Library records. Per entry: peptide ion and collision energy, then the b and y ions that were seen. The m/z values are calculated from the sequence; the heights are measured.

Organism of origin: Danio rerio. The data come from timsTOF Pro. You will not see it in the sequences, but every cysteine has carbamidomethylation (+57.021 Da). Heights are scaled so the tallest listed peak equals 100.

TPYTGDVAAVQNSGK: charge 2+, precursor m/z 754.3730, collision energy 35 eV
199.108;52.5 b2
291.166;27.7 y3
362.171;100.0 b3
405.209;24.8 y4
463.219;35.6 b4
520.240;48.5 b5
533.268;30.7 y5
632.336;50.5 y6
635.267;22.8 b6
703.373;24.8 y7
734.336;45.6 b7
774.410;23.8 y8
805.373;36.6 b8
873.479;34.6 y9
876.410;18.8 b9
975.478;17.8 b10
988.506;40.6 y10
1045.527;31.7 y11
1103.537;24.8 b11
1146.575;24.8 y12
1309.638;25.7 y13

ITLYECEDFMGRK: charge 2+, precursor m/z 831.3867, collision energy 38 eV
303.214;92.3 y2
491.276;23.1 y4
491.286;59.6 b4
620.329;90.4 b5
638.344;100.0 y5
753.371;17.3 y6
882.414;71.1 y7
909.402;67.3 b7
1024.429;78.9 b8
1042.444;44.2 y8
1171.487;63.5 y9
1171.498;90.4 b9
1334.550;38.5 y10

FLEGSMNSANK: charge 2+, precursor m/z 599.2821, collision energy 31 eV
261.156;48.8 y2
261.160;84.5 b2
332.193;46.4 y3
390.202;28.6 b3
419.225;60.7 y4
447.224;14.3 b4
533.268;100.0 y5
534.256;23.8 b5
664.308;46.4 y6
665.296;22.6 b6
751.340;57.1 y7
779.339;13.1 b7
808.362;86.9 y8
937.404;48.8 y9
937.408;94.0 b9
1050.488;47.6 y10